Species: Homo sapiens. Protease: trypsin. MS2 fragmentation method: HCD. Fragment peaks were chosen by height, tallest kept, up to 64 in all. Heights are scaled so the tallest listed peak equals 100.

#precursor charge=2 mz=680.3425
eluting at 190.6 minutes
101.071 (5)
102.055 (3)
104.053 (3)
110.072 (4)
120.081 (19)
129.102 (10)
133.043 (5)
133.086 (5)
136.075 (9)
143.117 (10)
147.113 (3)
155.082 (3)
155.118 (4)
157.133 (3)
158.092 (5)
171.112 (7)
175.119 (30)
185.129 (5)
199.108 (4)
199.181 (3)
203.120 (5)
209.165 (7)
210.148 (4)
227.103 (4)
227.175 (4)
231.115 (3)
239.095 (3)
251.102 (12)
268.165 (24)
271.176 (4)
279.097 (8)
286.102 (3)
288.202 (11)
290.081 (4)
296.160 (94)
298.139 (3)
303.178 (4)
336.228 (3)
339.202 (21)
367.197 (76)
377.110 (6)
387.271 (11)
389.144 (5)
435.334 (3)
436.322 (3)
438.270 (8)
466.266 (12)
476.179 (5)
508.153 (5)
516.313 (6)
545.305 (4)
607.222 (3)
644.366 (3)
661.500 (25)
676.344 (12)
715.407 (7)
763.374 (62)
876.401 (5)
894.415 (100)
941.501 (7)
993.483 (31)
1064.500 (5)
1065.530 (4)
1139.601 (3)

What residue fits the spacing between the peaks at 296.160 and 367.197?
Peak-to-peak difference 71.037; matches alanine (A), residue mass 71.037.

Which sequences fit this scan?
[Gln->pyro-Glu]-QALAVMSC[Carbamidomethyl]EVLR (99%)

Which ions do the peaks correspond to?
175.12 y1
288.20 y2
387.27 y3
516.31 y4
676.34 y5
763.37 y6
894.42 y7
993.48 y8
296.16 b3
367.20 b4
466.27 b5
158.09 y1-NH3
271.18 y2-NH3
876.40 y7-H2O
155.08 a2
268.17 a3
339.20 a4
438.27 a5
143.12 int AV-CO
157.13 int AL-CO
171.11 int AV
185.13 int AL
203.12 int VM-CO
231.12 int VM
290.08 int C[Carbamidomethyl]E
377.11 int SC[Carbamidomethyl]E
476.18 int SC[Carbamidomethyl]EV
508.15 int MSC[Carbamidomethyl]E
101.07 immonium Q
102.06 immonium E
104.05 immonium M
133.04 immonium C(cam)